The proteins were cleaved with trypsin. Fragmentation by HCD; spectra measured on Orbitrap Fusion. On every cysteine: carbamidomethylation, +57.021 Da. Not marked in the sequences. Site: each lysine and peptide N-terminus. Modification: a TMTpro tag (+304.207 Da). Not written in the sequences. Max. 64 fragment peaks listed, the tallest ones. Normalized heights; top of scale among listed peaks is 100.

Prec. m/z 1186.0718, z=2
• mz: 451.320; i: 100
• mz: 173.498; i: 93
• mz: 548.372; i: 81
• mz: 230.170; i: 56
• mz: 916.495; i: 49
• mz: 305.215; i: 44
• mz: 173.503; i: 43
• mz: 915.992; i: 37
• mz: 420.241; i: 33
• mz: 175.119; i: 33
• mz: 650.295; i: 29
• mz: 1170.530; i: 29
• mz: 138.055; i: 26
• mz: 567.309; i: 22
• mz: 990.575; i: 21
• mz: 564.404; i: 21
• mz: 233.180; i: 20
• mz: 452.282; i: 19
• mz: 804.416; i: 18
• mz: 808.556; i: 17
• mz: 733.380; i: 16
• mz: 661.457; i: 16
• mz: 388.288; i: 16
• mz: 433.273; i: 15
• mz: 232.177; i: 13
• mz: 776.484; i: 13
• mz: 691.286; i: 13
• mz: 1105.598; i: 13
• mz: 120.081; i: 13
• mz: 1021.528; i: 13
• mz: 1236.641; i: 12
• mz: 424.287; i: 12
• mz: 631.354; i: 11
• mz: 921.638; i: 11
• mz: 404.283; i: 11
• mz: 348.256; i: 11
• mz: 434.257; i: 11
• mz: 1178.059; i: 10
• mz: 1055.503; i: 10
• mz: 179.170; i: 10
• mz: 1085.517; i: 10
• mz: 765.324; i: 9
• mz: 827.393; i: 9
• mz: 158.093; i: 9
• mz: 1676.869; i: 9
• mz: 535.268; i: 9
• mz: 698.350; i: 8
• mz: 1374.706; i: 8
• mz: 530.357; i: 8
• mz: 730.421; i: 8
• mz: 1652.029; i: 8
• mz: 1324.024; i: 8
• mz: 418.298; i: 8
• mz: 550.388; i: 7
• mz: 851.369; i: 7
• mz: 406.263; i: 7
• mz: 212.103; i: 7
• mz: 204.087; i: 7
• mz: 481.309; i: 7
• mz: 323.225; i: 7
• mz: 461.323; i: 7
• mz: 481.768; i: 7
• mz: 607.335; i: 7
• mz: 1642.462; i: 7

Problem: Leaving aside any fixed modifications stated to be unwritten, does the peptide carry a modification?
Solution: No reportable modification.

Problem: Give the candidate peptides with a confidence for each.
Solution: DDDSNFHMDFIVAASNLR
Match probability: 99%

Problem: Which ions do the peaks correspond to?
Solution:
175.119  y_1
631.354  y_6
730.421  y_7
990.575  y_9
1105.598  y_10
1236.641  y_11
420.241  b_1
535.268  b_2
650.295  b_3
851.369  b_5
691.286  b_9^2
158.093  y_1-NH3
120.081  imm. F
305.215  intact tag